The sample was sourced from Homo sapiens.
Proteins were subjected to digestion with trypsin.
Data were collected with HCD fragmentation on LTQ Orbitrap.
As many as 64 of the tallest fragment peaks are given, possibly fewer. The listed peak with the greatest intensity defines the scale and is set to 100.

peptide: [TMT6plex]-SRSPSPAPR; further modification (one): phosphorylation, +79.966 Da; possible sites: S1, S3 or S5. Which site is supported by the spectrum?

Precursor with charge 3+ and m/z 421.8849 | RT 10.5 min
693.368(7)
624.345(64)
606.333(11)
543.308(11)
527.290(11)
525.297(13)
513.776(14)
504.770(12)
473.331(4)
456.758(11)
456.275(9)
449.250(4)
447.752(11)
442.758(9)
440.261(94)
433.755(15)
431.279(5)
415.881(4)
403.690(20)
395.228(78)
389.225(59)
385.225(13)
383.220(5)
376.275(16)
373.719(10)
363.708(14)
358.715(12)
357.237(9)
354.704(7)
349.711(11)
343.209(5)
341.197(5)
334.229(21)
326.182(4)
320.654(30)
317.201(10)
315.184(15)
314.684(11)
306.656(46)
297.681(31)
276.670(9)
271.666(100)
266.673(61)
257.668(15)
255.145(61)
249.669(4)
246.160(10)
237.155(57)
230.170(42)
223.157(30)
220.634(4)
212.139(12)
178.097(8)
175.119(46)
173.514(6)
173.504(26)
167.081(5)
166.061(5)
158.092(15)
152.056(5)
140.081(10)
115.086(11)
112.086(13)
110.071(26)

Localization to S3 is in line with b2^2 at 237.155 and b1 at 317.201; localization to S1 is not. Agreement with b3^2 at 320.654, y5 at 527.290 and y6 at 624.345 is found for S3 but not for S5. The modified site is S3, giving [TMT6plex]-SRS[Phospho]PSPAPR.

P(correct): 0.99
Explained peaks:
112.086 R-NH3 immonium
158.092 y1-NH3
175.119 y1
220.634 y4^2
230.170 intact tag
237.155 b2^2
255.145 y2-NH3
271.666 b3-H3PO4^2
317.201 b1
320.654 b3^2
326.182 y3-NH3
343.209 y3
363.708 b5-H3PO4^2
389.225 precursor-H3PO4^3
403.690 b5-H2O^2
415.881 precursor-H2O^3
440.261 y4
447.752 b7-H3PO4^2
456.275 b2-NH3
527.290 y5
606.333 y6-H2O
624.345 y6
693.368 y7-H3PO4